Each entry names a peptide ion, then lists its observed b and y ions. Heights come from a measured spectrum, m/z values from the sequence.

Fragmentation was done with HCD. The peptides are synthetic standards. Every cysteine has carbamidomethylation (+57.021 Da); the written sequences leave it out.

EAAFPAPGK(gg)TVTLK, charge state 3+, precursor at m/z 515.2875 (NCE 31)
147.113 [6] [y(1)]
201.087 [4] [b(2)]
260.197 [3] [y(2)]
272.124 [3] [b(3)]
361.245 [3] [y(3)]
419.193 [2] [b(4)]
460.313 [1] [y(4)]
479.290 [100] [y(8)++]
514.809 [12] [y(9)++]
516.245 [1] [b(5)]
561.361 [5] [y(5)]
563.335 [83] [y(10)++]
636.869 [12] [y(11)++]
803.499 [1] [y(6)]
860.520 [7] [y(7)]
957.573 [37] [y(8)]
1028.610 [4] [y(9)]
1125.663 [4] [y(10)]

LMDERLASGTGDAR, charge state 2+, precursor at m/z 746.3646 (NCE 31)
175.119 [10] [y(1)]
245.132 [1] [b(2)]
246.156 [100] [y(2)]
502.268 [8] [y(10)++]
566.789 [69] [y(11)++]
576.274 [2] [y(6)]
624.302 [3] [y(12)++]
645.302 [3] [b(5)]
663.306 [4] [y(7)]
734.343 [5] [y(8)]
758.387 [2] [b(6)]
829.424 [2] [b(7)]
847.427 [5] [y(9)]
916.456 [1] [b(8)]
1246.573 [56] [b(12)]
1247.597 [24] [y(12)]
1317.610 [2] [b(13)]

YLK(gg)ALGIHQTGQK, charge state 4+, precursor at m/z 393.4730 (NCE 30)
147.113 [33] [y(1)]
260.150 [11] [b(3)++]
275.171 [3] [y(2)]
277.155 [28] [b(2)]
290.159 [8] [y(8)+++]
332.193 [12] [y(3)]
349.683 [91] [y(6)++]
406.225 [14] [y(7)++]
413.900 [12] [b(10)+++]
432.246 [6] [y(11)+++]
433.241 [37] [y(4)]
434.735 [100] [y(8)++]
469.940 [4] [y(12)+++]
491.277 [67] [y(9)++]
519.293 [14] [b(3)]
526.796 [62] [y(10)++]
561.299 [41] [y(5)]
590.330 [7] [b(4)]
647.865 [7] [y(11)++]
698.358 [61] [y(6)]
811.442 [2] [y(7)]
868.464 [27] [y(8)]
981.548 [9] [y(9)]
1052.585 [5] [y(10)]

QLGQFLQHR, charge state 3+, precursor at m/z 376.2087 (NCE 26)
156.593 [2] [y(2)++]
175.119 [27] [y(1)]
220.622 [3] [y(3)++]
242.150 [3] [b(2)]
277.164 [10] [y(4)++]
299.171 [11] [b(3)]
312.178 [39] [y(2)]
350.698 [40] [y(5)++]
414.727 [3] [y(6)++]
427.230 [4] [b(4)]
440.236 [100] [y(3)]
443.238 [79] [y(7)++]
476.754 [2] [b(8)++]
499.780 [11] [y(8)++]
553.320 [45] [y(4)]
574.298 [3] [b(5)]
700.389 [42] [y(5)]
885.469 [2] [y(7)]

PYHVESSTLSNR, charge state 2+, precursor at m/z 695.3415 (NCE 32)
175.119 [9] [y(1)]
261.123 [4] [b(2)]
289.162 [2] [y(2)]
357.166 [2] [b(6)++]
376.194 [5] [y(3)]
398.182 [48] [b(3)]
489.278 [3] [y(4)]
497.251 [13] [b(4)]
565.283 [100] [y(10)++]
590.326 [4] [y(5)]
626.293 [4] [b(5)]
646.815 [17] [y(11)++]
677.358 [12] [y(6)]
713.325 [1] [b(6)]
764.390 [37] [y(7)]
893.432 [95] [y(8)]
992.501 [76] [y(9)]
1129.560 [21] [y(10)]
1292.623 [3] [y(11)]

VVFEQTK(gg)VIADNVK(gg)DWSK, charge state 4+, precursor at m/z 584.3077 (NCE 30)
147.113 [22] [y(1)]
159.090 [4] [imm(W)]
199.144 [74] [b(2)]
234.145 [27] [y(2)]
346.213 [4] [b(3)]
389.198 [11] [y(5)++]
420.224 [30] [y(3)]
438.732 [11] [y(6)++]
495.754 [9] [y(7)++]
535.251 [48] [y(4)]
553.267 [16] [y(8)++]
588.786 [25] [y(9)++]
603.314 [5] [b(5)]
645.328 [23] [y(10)++]
663.673 [5] [y(15)+++]
694.862 [13] [y(11)++]
701.029 [6] [b(16)+++]
704.361 [5] [b(6)]
712.695 [23] [y(16)+++]
777.389 [100] [y(5)]
815.931 [12] [y(12)++]
866.455 [26] [y(13)++]
876.457 [24] [y(6)]
930.484 [18] [y(14)++]
946.499 [9] [b(7)]
990.500 [19] [y(7)]
995.005 [12] [y(15)++]
1068.540 [4] [y(16)++]
1105.527 [34] [y(8)]
1176.564 [45] [y(9)]
1289.648 [14] [y(10)]
1388.717 [4] [y(11)]

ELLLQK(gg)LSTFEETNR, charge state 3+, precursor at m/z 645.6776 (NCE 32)
175.119 [5] [y(1)]
243.134 [53] [b(2)]
289.162 [6] [y(2)]
356.218 [28] [b(3)]
390.210 [23] [y(3)]
398.185 [7] [y(6)++]
469.302 [4] [b(4)]
519.252 [44] [y(4)]
597.361 [16] [b(5)]
648.295 [75] [y(5)]
669.836 [18] [y(10)++]
733.865 [9] [y(11)++]
790.407 [12] [y(12)++]
795.363 [63] [y(6)]
839.499 [3] [b(6)]
846.949 [8] [y(13)++]
896.411 [47] [y(7)]
952.583 [3] [b(7)]
983.443 [100] [y(8)]
1096.527 [43] [y(9)]
1338.665 [10] [y(10)]

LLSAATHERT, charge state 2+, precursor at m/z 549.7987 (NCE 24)
227.175 [37] [b(2)]
276.167 [6] [y(2)]
314.207 [11] [b(3)]
322.162 [1] [y(5)++]
357.680 [3] [y(6)++]
385.245 [3] [b(4)]
393.199 [9] [y(7)++]
405.209 [9] [y(3)]
436.715 [100] [y(8)++]
456.282 [4] [b(5)]
490.270 [14] [b(9)++]
493.257 [35] [y(9)++]
542.268 [17] [y(4)]
557.329 [2] [b(6)]
643.316 [23] [y(5)]
694.388 [2] [b(7)]
714.353 [26] [y(6)]
785.390 [16] [y(7)]
823.431 [3] [b(8)]
872.422 [94] [y(8)]
985.506 [4] [y(9)]

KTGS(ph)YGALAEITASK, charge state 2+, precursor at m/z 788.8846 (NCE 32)
147.113 [47] [y(1)]
230.150 [20] [b(2)]
234.145 [100] [y(2)]
287.171 [9] [b(3)]
305.182 [54] [y(3)]
406.230 [82] [y(4)]
519.314 [27] [y(5)]
529.731 [11] [b(10)++]
648.356 [20] [y(6)]
719.393 [47] [y(7)]
832.477 [30] [y(8)]
858.376 [15] [b(8)]
903.515 [19] [y(9)]
929.413 [14] [b(9)]
960.536 [87] [y(10)]
1058.455 [35] [b(10)]
1123.599 [28] [y(11)]

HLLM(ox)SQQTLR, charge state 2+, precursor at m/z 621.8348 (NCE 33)
175.119 [11] [y(1)]
251.150 [100] [b(2)]
288.203 [2] [y(2)]
364.234 [10] [b(3)]
389.251 [3] [y(3)]
440.221 [1] [y(7)++]
511.270 [4] [b(4)]
517.309 [4] [y(4)]
553.305 [2] [y(9)++]
645.368 [5] [y(5)]
732.400 [18] [y(6)]
854.419 [1] [b(7)]
879.435 [16] [y(7)]
955.467 [1] [b(8)]
992.519 [54] [y(8)]
1105.603 [14] [y(9)]